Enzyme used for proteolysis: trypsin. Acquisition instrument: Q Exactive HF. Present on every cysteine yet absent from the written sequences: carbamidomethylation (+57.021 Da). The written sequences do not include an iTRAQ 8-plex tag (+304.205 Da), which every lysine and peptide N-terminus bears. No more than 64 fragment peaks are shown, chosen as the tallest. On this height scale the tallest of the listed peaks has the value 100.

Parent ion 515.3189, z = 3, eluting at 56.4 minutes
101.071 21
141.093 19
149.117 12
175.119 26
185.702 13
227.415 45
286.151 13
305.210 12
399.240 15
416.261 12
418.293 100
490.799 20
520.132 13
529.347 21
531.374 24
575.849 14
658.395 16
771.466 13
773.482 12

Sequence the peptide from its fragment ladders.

Given a precursor m/z of 515.3189 and a charge of 3+, the neutral mass equals 1542.935 Da.

y-ion ladder, read starting at the C-terminus, from H2O plus a proton (19.018):
y1 175.119: +156.101 = R
y3 416.261: +241.142 = tentatively L/I + Q, order unknown
y4 529.347: +113.086 = L/I
y5 658.395: +129.048 = E
y6 771.466: +113.071 = L/I
Remainder from the last y ion to MH+: 772.48 = a gap (residues unknown)

In the b series, reading runs from the N-terminus and begins at a proton (1.007):
b1 418.293: +417.286 = L/I with the terminal +304.21
b2 531.374: +113.081 = L/I
b4 773.482: +242.108 = tentatively E + L/I, or N + Q, order unknown

Combined: LL(242.108 Da)LEL(241.142 Da)R. These steps give only the mass of each gap. Read L as L or I.

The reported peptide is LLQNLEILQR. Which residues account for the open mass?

- QN: calculated 242.102, observed 242.108
- LQ: calculated 241.143, observed 241.142
The whole peptide comes to 1542.940 Da, against 1542.935 measured.

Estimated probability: 99%
Peak labels: y1 (175.119); y3 (416.261); y4 (529.347); y5 (658.395); y6 (771.466); b1 (418.293); b2 (531.374); b4 (773.482); y2-NH3 (286.151); y3-NH3 (399.240); imm Q (101.071); whole tag (305.210)